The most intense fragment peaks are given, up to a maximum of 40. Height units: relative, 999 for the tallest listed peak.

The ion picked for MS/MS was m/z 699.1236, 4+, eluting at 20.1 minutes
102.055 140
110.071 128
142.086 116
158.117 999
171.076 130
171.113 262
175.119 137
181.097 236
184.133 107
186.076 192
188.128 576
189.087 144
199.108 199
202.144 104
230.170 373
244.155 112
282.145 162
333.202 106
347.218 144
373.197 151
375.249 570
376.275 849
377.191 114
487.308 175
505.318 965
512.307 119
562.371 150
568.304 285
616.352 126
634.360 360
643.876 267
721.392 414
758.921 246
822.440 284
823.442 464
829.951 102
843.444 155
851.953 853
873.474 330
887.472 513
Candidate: [TMT6plex]-RK[TMT6plex]ESTPETEEGAPTTSEEK[TMT6plex]
ID confidence: 99%
Modified residues: a TMT 6/10/11-plex tag on the N-terminus, a TMT 6/10/11-plex tag on K2 and a TMT 6/10/11-plex tag on K19; Bond coverage: 10 of 18; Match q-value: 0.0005; Protein match: Small muscular protein (Smpx, Q9DC77); Protein positions: 33-51; Taxon: Mus musculus; Measured neutral mass: 2792.465 Da
Marked peaks:
y1: 376.275
y2: 505.318
y3: 634.360
y4: 721.392
y5: 822.440
b7(2+): 643.876
b9(2+): 758.921
b10(2+): 823.442
b11(2+): 851.953
b11(3+): 568.304
b12(2+): 887.472
y2-H2O: 487.308
y2-H2O(2+): 244.155
y3-H2O: 616.352
b11-NH3(2+): 843.444
internal-ST-H2O: 171.076
internal-TP-CO: 171.113
internal-TP-H2O: 181.097
internal-ST: 189.087
internal-TP: 199.108
E immonium: 102.055
whole tag: 230.170

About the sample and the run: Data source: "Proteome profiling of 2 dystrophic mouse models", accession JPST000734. The sample comes from Mus musculus. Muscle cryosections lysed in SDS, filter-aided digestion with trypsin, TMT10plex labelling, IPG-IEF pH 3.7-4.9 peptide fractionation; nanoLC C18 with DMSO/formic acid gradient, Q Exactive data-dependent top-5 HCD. Conditions of this sample: strain: C57BL/6 background; material: tibialis anterior muscle; health: mixed: healthy and Duchenne muscular dystrophy models; multiplexed genotypes: wild type, mdx, mdx52 (3 mice each); fraction: IEF fraction 52. The peptides result from digestion with trypsin. For these measurements the instrument was Q Exactive and fragmentation was done by HCD.